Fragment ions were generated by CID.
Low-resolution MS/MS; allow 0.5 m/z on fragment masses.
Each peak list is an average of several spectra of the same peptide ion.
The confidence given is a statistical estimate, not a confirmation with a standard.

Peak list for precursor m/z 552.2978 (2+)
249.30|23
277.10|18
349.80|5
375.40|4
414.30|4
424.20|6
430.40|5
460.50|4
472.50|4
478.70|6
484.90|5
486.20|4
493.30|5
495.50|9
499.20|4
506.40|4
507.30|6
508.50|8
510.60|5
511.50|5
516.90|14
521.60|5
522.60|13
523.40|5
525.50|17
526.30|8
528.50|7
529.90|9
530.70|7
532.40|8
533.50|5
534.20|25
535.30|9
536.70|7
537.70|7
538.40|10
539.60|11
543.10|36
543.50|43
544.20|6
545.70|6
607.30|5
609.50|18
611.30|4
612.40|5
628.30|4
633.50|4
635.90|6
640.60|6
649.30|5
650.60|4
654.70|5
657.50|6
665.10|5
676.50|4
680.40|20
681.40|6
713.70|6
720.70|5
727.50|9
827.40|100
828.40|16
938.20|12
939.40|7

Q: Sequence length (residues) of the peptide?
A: A total of 9 residues.

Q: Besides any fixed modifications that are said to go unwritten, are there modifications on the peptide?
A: No, there is none to report.

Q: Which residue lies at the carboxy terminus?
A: R, that is, arginine.

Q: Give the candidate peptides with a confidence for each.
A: YIFASFISR
How sure: 99%
Next best: none

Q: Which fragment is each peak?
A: 375.40 (y3) | 522.60 (y4) | 609.50 (y5) | 680.40 (y6) | 827.40 (y7) | 277.10 (b2) | 424.20 (b3) | 495.50 (b4) | 249.30 (a2) | 543.50 (p-H2O++) | 523.40 (y4 isotope) | 681.40 (y6 isotope) | 828.40 (y7 isotope)

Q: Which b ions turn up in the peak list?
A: b2, b3 and b4.